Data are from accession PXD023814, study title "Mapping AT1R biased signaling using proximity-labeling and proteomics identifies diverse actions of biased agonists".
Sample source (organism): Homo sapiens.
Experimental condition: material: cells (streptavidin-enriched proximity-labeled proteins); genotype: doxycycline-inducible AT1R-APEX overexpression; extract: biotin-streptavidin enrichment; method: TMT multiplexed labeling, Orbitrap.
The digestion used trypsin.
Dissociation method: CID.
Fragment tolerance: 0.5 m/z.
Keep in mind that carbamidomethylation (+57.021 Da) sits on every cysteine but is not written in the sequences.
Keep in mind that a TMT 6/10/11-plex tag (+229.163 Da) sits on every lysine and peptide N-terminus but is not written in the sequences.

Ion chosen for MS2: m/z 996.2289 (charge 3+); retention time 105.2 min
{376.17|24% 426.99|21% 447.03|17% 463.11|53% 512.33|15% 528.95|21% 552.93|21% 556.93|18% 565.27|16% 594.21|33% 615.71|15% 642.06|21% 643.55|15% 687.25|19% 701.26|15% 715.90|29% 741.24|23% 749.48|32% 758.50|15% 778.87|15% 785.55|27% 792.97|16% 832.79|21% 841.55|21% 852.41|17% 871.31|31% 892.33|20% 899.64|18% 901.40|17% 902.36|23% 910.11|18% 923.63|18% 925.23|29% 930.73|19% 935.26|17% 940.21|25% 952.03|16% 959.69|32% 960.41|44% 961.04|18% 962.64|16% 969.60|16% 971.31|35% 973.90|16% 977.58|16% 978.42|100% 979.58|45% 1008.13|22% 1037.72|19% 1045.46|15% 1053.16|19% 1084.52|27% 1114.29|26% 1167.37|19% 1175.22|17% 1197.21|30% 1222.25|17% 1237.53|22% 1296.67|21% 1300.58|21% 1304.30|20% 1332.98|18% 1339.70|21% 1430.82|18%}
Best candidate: LVPLYAVVSEEPIYIVTEFMSK picked at isotope +1
P(correct): 0.80
Lower-ranked matches: none close
Measured neutral mass: 2985.665 Da (M+1 peak)
Fragment ions:
376.17,y1
463.11,y2
594.21,y3
741.24,y4
971.31,y6
778.87,y11^2+
1167.37,y18^2+
1084.52,b8
1300.58,b10
902.36,b14^2+
1008.13,b16^2+
1296.67,b21-H2O^2+